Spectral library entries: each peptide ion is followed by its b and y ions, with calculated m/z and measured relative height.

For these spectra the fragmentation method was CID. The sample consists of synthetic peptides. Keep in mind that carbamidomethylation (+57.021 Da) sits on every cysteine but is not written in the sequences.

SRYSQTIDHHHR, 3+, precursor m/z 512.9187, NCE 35
175.119=2084 "y1"
225.122=1250 "y3^2"
293.651=9999 "y4^2"
312.178=2917 "y2"
351.165=417 "y5^2"
449.237=4582 "y3"
458.231=833 "y7^2"
544.760=2084 "b9^2"
586.296=1666 "y4"
613.289=2917 "b10^2"
622.294=833 "b5"
647.308=1250 "y10^2"
681.819=5000 "b11^2"
701.323=3750 "y5"
723.342=1666 "b6"
814.407=417 "y6"
836.426=833 "b7"
951.453=4582 "b8"
1088.512=833 "b9"

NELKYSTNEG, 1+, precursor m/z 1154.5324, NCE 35
357.177=1999 "b3"
420.173=100 "y4"
485.272=1899 "b4"
507.205=200 "y5"
648.335=7099 "b5"
670.268=1700 "y6"
735.367=3401 "b6"
798.363=5800 "y7"
836.415=3899 "b7"
911.447=9999 "y8"
950.458=3000 "b8"
1040.490=1100 "y9"
1079.500=8598 "b9"

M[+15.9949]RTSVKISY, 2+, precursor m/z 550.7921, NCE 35
182.081=900 "y1"
269.113=3200 "y2"
304.144=200 "b2"
360.197=500 "b6^2"
382.197=800 "y3"
405.191=200 "b3"
416.739=9999 "b7^2"
460.255=5097 "b8^2"
477.274=200 "y8^2"
492.223=500 "b4"
510.292=2199 "y4"
591.292=4399 "b5"
609.361=400 "y5"
719.387=5600 "b6"
797.440=200 "y7"
832.471=3000 "b7"

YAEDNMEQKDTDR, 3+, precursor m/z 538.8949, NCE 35
235.108=1000 "b2"
364.150=200 "b3"
381.691=100 "y6^2"
391.194=200 "y3"
446.212=100 "y7^2"
479.177=100 "b4"
506.221=200 "y4"
511.732=100 "y8^2"
568.754=400 "y9^2"
626.267=1700 "y10^2"
690.788=9999 "y11^2"
720.783=100 "b12^2"
726.307=2900 "y12^2"

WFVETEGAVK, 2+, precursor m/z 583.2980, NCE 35
246.181=300 "y2"
317.218=700 "y3"
334.155=2800 "b2"
374.240=800 "y4"
416.724=300 "y8^2"
433.223=1000 "b3"
503.282=700 "y5"
562.266=400 "b4"
604.330=1200 "y6"
733.373=3501 "y7"
792.356=100 "b6"
832.441=9999 "y8"
920.415=100 "b8"
979.509=800 "y9"
1019.483=300 "b9"

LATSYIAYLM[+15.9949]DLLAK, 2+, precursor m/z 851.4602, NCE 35
286.176=200 "b3"
331.234=1500 "y3"
444.318=500 "y4"
491.768=100 "y8^2"
536.271=900 "b5"
559.345=1300 "y5"
649.356=1999 "b6"
665.360=300 "y11^2"
706.380=5200 "y6"
708.876=700 "y12^2"
720.393=1500 "b7"
759.400=1500 "y13^2"
794.918=1200 "y14^2"
819.464=6098 "y7"
883.456=1800 "b8"
982.528=7001 "y8"
996.540=1200 "b9"
1053.565=9999 "y9"
1166.649=6000 "y10"
1258.602=900 "b11"
1329.712=1100 "y11"
1371.687=1400 "b12"
1416.744=500 "y12"
1484.771=1000 "b13"
1555.808=600 "b14"

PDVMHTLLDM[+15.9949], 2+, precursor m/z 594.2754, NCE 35
213.087=1300 "b2"
281.080=5698 "y2"
312.155=1600 "b3"
341.155=200 "b6^2"
373.181=100 "y6^2"
394.164=3899 "y3"
397.697=500 "b7^2"
438.701=300 "y7^2"
443.196=1800 "b4"
454.239=500 "b8^2"
488.236=500 "y8^2"
507.248=2900 "y4"
511.752=6801 "b9^2"
545.749=500 "y9^2"
580.255=4599 "b5"
608.296=1999 "y5"
681.302=1999 "b6"
745.355=2800 "y6"
794.387=6401 "b7"
876.395=1600 "y7"
907.471=9999 "b8"
975.464=2099 "y8"
1022.498=8100 "b9"
1090.491=700 "y9"

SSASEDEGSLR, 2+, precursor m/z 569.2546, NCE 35
175.119=1528 "y1"
246.108=695 "b3"
288.203=1805 "y2"
333.140=1389 "b4"
375.235=1666 "y3"
403.188=555 "y7^2"
432.257=5834 "y4"
446.704=1250 "y8^2"
462.183=1666 "b5"
482.223=9442 "y9^2"
525.739=1389 "y10^2"
561.299=3889 "y5"
577.210=417 "b6"
676.326=9999 "y6"
706.253=1389 "b7"
763.274=695 "b8"
805.369=6806 "y7"
850.306=555 "b9"
892.401=9306 "y8"
963.438=6528 "y9"

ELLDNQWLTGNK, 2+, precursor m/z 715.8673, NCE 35
243.134=900 "b2"
261.156=500 "y2"
318.177=3100 "y3"
356.218=400 "b3"
419.225=9999 "y4"
471.245=800 "b4"
480.749=200 "y8^2"
532.309=4799 "y5"
538.262=800 "y9^2"
585.288=800 "b5"
594.804=6498 "y10^2"
651.346=600 "y11^2"
846.447=2300 "y7"
899.426=1300 "b7"
960.490=3501 "y8"
1012.510=2300 "b8"
1075.517=5600 "y9"
1113.557=1100 "b9"
1170.579=300 "b10"
1188.601=2500 "y10"
1284.622=600 "b11"

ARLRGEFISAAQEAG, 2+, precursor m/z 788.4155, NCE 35
341.230=100 "b3"
404.178=200 "y4"
415.735=100 "b7^2"
472.277=300 "b8^2"
475.215=200 "y5"
497.331=500 "b4"
515.793=400 "b9^2"
546.252=200 "y6"
551.312=500 "b10^2"
554.352=500 "b5"
586.830=1000 "b11^2"
618.304=300 "y12^2"
633.284=400 "y7"
650.860=3501 "b12^2"
683.395=800 "b6"
715.381=9999 "b13^2"
746.368=200 "y8"
750.900=2700 "b14^2"
752.897=400 "y14^2"
830.463=200 "b7"
893.436=200 "y9"
943.547=400 "b8"
1101.616=400 "b10"
1172.653=200 "b11"
1348.686=500 "y13"

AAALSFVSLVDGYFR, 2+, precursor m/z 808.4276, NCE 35
322.187=1000 "y2"
327.203=400 "b4"
414.235=800 "b5"
435.229=200 "y7^2"
485.251=500 "y3"
528.280=200 "y9^2"
542.272=3000 "y4"
561.303=1600 "b6"
601.814=400 "y10^2"
645.330=300 "y11^2"
657.299=4299 "y5"
660.372=3501 "b7"
701.872=3300 "y12^2"
737.390=900 "y13^2"
747.404=1200 "b8"
756.367=4599 "y6"
772.909=800 "y14^2"
860.488=1500 "b9"
869.452=2900 "y7"
956.484=9999 "y8"
959.556=3000 "b10"
1055.552=6401 "y9"
1074.583=1700 "b11"
1131.604=600 "b12"
1202.620=4599 "y10"
1289.652=3100 "y11"
1294.668=1500 "b13"
1402.737=200 "y12"
1441.736=1300 "b14"